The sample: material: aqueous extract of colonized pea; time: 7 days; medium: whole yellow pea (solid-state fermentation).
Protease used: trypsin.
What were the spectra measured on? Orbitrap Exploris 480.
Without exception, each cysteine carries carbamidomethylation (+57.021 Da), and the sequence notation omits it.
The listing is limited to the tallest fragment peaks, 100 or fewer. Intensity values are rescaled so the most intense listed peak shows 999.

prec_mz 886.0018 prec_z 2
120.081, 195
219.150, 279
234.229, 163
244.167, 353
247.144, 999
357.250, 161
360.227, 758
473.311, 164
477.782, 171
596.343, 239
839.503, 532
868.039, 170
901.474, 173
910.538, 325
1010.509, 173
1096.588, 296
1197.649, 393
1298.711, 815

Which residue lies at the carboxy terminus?
Lysine, written K.

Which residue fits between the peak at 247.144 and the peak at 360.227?
The gap comes to 113.083. The residue that fits is leucine or isoleucine (L/I), residue mass 113.084.

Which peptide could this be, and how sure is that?
FVLITTGEAPSGAAVLPK (99%)

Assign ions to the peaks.
  244.167 y2
  357.250 y3
  839.503 y9
  910.538 y10
  1096.588 y12
  1197.649 y13
  1298.711 y14
  247.144 b2
  360.227 b3
  473.311 b4
  219.150 a2
  120.081 imm F

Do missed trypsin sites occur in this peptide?
Zero.

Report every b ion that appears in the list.
b2, b3 and b4.

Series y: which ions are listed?
y2, y3, y9, y10, y12, y13 and y14.

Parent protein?
Eukaryotic translation initiation factor 3 subunit B (prt1, Q2URB7, Aspergillus oryzae), residues 473 to 490.